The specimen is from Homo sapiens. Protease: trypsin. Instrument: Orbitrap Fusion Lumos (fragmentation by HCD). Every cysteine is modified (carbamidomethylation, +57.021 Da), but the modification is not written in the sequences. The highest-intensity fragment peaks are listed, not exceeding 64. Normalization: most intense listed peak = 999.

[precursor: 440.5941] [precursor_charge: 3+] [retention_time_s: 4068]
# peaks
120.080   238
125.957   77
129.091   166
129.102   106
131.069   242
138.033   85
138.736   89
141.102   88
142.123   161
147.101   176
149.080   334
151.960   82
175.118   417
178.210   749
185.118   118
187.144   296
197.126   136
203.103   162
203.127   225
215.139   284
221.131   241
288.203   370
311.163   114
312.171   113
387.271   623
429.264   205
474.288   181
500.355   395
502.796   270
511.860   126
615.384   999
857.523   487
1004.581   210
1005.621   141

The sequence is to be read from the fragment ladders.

The precursor ion (m/z 440.5941, charge 3+) has a neutral mass of 1318.760 Da.

From a start of water plus a proton (19.018), the y ions read from the C-terminal end:
y1 175.118: +156.100 = R
y2 288.203: +113.085 = L/I
y3 387.271: +99.068 = V
y4 500.355: +113.084 = L/I
y5 615.384: +115.029 = D
y? 857.523: +242.139 = a gap that fits E + L/I, or K + N (order open)
y? 1004.581: +147.058 = F
What remains between the final y ion and the whole peptide (MH+)? 315.19 = a gap of unknown composition

Combined: [315.19 Da]F[242.139 Da]DLVLR. These steps give only the mass of each gap. L is written for L/I.

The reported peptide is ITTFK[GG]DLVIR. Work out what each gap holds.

315.19 = ITT (calculated 315.179)
242.139 = K[GG] (calculated 242.138)
The whole peptide comes to 1318.761 Da, against 1318.760 measured.

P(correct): 99%
Peak assignments: y1 (175.118); y2 (288.203); y3 (387.271); y4 (500.355); y5 (615.384); y6 (857.523); y6 2+ (429.264); y7 (1004.581); y7 2+ (502.796); b2 (215.139); b2-H2O (197.126); a2 (187.144); TT internal (203.103); imm. F (120.080)